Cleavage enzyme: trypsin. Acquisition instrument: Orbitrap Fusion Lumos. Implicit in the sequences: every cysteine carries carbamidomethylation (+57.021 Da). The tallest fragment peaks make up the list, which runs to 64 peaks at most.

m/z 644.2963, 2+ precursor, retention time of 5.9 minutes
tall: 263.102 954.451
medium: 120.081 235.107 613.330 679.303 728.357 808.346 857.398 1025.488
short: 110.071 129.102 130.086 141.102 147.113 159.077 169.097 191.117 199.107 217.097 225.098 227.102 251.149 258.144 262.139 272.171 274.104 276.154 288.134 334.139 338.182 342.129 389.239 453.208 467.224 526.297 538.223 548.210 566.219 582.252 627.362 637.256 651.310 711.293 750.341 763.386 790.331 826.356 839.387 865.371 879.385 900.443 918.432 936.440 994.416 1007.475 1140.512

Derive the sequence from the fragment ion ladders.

The precursor is at m/z 644.2963, its charge is 2+, and its neutral mass is 1286.578 Da.

y series, read from the C-terminus, beginning at water plus a proton (19.018):
y1 147.113: +128.095 = K
y2 276.154: +129.041 = E
y3 389.239: +113.085 = L/I
y4 526.297: +137.058 = H
y5 613.330: +87.033 = S
y6 728.357: +115.027 = D
y7 857.398: +129.041 = E
y8 954.451: +97.053 = P
y9 1025.488: +71.037 = A
y10 1140.512: +115.024 = D
Gap from the last y ion to MH+: 147.07 = F

The b ladder begins at 1.007 (a proton) and is read from the N-terminus:
b2 263.102: +262.095 = a gap that may be D + F, or M + M (this step gives no order)
b3 334.139: +71.037 = A

matched_peptide = FDAPEDSHLEK; calculated_mass = 1286.578 Da. The masses do not tell L from I, so that choice is not read from the ladders.

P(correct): 0.99
Peak annotations:
Imm-H: 110.071
Imm-F: 120.081
y1-H2O: 129.102
y1-NH3: 130.086
int(AP-CO): 141.102
y1: 147.113
int(AP): 169.097
int(PE-CO): 199.107
int(SH): 225.098
int(PE): 227.102
a2: 235.107
int(HL): 251.149
y2-H2O: 258.144
b2: 263.102
y2: 276.154
b3: 334.139
int(SHL): 338.182
int(PED): 342.129
y3: 389.239
int(DSHL): 453.208
int(SHLE): 467.224
y4: 526.297
int(PEDSH): 566.219
y5: 613.330
int(PEDSHL): 679.303
y6: 728.357
y7-H2O: 839.387
y7: 857.398
y8-H2O: 936.440
y8: 954.451
b9-H2O: 994.416
y9-H2O: 1007.475
y9: 1025.488
y10: 1140.512